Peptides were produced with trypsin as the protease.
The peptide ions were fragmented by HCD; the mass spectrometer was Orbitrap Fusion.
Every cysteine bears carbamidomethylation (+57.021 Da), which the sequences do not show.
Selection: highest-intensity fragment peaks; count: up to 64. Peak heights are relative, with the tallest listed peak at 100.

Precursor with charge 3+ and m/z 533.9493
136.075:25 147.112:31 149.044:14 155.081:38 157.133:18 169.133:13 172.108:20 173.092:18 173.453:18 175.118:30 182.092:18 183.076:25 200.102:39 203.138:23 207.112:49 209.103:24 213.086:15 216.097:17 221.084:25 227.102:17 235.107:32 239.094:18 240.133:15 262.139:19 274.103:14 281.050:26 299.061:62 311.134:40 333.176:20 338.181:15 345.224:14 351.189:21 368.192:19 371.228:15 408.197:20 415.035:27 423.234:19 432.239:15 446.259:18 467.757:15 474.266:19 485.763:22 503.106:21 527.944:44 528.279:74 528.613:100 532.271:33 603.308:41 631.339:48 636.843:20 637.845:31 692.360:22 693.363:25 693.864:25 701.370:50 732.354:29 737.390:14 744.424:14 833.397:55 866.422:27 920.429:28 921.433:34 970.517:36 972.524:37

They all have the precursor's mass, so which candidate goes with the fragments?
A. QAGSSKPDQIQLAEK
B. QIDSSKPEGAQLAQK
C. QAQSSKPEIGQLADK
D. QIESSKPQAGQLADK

Candidate C: QAQSSKPEIGQLADK. Number of matched b and y ions: 2 for A, 1 for B, 10 for C and 5 for D.

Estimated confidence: 99%
Interpreted peaks: y1 = 147.11, y2 = 262.14, y3 = 333.18, y4 = 446.26, y6 = 631.34, y7 = 744.42, y9 = 970.52, y9^2+ = 485.76, y12^2+ = 636.84, b2 = 200.10, y13-NH3^2+ = 692.36, b2-H2O = 182.09, b2-NH3 = 183.08, b3-NH3 = 311.13, a2 = 172.11, precursor-H2O^3+ = 527.94, precursor-H2O^3+ 13C = 528.28, precursor-H2O^3+ 13C2 = 528.61